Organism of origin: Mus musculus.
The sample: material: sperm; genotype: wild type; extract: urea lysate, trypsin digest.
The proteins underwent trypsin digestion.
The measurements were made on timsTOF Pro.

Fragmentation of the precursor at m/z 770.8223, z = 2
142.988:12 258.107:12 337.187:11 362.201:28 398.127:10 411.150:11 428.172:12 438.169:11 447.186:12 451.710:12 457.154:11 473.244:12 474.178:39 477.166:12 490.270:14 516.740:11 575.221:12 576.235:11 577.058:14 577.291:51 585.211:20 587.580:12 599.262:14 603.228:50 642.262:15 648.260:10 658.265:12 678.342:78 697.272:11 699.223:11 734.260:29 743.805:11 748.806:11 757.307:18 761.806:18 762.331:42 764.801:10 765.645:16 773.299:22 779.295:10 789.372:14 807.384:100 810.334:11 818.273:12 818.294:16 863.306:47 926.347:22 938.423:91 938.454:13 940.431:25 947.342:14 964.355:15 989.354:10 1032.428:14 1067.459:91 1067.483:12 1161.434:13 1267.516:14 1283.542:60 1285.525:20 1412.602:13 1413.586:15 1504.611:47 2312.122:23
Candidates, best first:
1) [Carbamidomethyl]-AESEEMETSQAGSK, probability 80%
2) AE[Carbamidomethyl]SEEMETSQAGSK, probability 5%
Too few site-determining ions to place the modification firmly.
Protein match: Heat shock 70 kDa protein 4 (Hspa4, Q61316)
Organism: Mus musculus
Precursor neutral mass: 1539.630 Da
Marked peaks for the first candidate:
142.988 12 ?
258.107 12 b2
337.187 11 ?
362.201 28 y4
398.127 10 ?
411.150 11 ?
428.172 12 ?
438.169 11 ?
447.186 12 ?
451.710 12 ?
457.154 11 ?
473.244 12 y5-NH3
474.178 39 b4
477.166 12 int SEEM
490.270 14 y5
516.740 11 ?
575.221 12 ?
576.235 11 ?
577.058 14 ?
577.291 51 y6
585.211 20 b5-H2O
587.580 12 ?
599.262 14 ?
603.228 50 b5
642.262 15 y12^2+
648.260 10 ?
658.265 12 ?
678.342 78 y7
697.272 11 ?
699.223 11 ?
734.260 29 b6
743.805 11 ?
748.806 11 ?
757.307 18 ?
761.806 18 p-H2O^2+
762.331 42 ?
764.801 10 ?
765.645 16 ?
773.299 22 ?
779.295 10 ?
789.372 14 y8-H2O
807.384 100 y8
810.334 11 ?
818.273 12 ?
818.294 16 ?
863.306 47 b7
926.347 22 ?
938.423 91 y9
938.454 13 ?
940.431 25 ?
947.342 14 ?
964.355 15 b8
989.354 10 ?
1032.428 14 ?
1067.459 91 y10
1067.483 12 ?
1161.434 13 b10-H2O
1267.516 14 ?
1283.542 60 y12
1285.525 20 ?
1412.602 13 y13
1413.586 15 ?
1504.611 47 ?
2312.122 23 ?